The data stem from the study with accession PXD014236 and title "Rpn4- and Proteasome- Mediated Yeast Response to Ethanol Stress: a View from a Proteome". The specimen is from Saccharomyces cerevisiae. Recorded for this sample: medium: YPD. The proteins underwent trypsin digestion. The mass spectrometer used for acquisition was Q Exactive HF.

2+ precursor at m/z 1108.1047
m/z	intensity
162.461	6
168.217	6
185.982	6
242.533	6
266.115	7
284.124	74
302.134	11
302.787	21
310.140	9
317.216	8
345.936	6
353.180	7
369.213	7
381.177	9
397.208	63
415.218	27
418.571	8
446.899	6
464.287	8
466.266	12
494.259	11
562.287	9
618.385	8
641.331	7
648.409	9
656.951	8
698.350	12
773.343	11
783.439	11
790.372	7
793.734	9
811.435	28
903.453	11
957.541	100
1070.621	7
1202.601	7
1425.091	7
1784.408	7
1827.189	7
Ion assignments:
317.22 y3 +GIK
464.29 y4 +F
648.41 y6 +AL
957.54 y9 +PPD
1070.62 y10 +L
302.13 b3 +(ac)-SAT
415.22 b4 +L
562.29 b5 +F
790.37 b7 +NN
903.45 b8 +I
284.12 b3-H2O
397.21 b4-H2O
773.34 b7-NH3
310.14 internal PPD
381.18 internal PPDA
494.26 internal PPDAL
641.33 internal PPDALF
Assignment: (ac)-SATLFNNIELLPPDALFGIK
Est. probability: 99%
Could also be: none close
Molecular formula: C104H163N23O30 | Monoisotopic mass: 2214.1936 Da | Matched intensity: 65% | Cleavages seen: 10 of 19 | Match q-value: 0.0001 | Species: Saccharomyces cerevisiae | Observed mass: 2214.195 Da | Stretches of unproven order: S1-T3, E9-L10, P12-D14, A15-L16, G18-K20